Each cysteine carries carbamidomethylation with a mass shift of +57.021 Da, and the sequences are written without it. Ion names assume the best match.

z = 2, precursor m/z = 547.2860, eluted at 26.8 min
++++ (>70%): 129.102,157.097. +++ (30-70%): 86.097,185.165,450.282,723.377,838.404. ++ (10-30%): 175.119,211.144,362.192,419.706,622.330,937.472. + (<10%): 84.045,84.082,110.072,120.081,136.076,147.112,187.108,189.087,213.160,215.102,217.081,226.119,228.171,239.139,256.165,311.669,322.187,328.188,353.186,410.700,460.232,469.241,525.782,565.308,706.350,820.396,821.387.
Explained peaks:
y1 +R 175.119
y2 +F 322.187
y3 +K 450.282
y4 +D 565.308
y5 +G 622.330
y5²⁺ 311.669
y6 +T 723.377
y6²⁺ 362.192
y7 +D 838.404
y7²⁺ 419.706
y8 +V 937.472
y8²⁺ 469.241
b1 +(+43.01)-L 157.097
b2 +V 256.165
b8²⁺ 460.232
y6-NH3 706.350
y7-H2O 820.396
y7-H2O²⁺ 410.700
a1 129.102
a2 228.171
internal VD-CO 187.108
internal DT-CO 189.087
internal VD 215.102
internal DT 217.081
Imm-K-NH3 84.082
Imm-L/I 86.097
Imm-F 120.081
Putative peptide: (+43.01)-LVDTGDKFR, 0.99
Modifications: carbamylation on the N-terminus
Calculated mass: 1092.5564 Da
Mass error: +1.0 ppm
Cleavages seen: 8 of 8
From protein: Spectrin beta chain, non-erythrocytic 1 (SPTBN1, Q01082)
Residues: 1907-1915
Neutral mass: 1092.557 Da
Order taken from the database: none

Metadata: Taxonomy: Homo sapiens. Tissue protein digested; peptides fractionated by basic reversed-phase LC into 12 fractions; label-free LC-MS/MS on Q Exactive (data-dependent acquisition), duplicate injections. Experimental condition: material: lung tissue; clinical group: lung squamous cell carcinoma tumor; method: label-free LC-MS/MS, Q Exactive, basic reversed-phase fractionation; fraction: bRPLC fraction 09. For digestion, trypsin was used. Acquired with HCD fragmentation.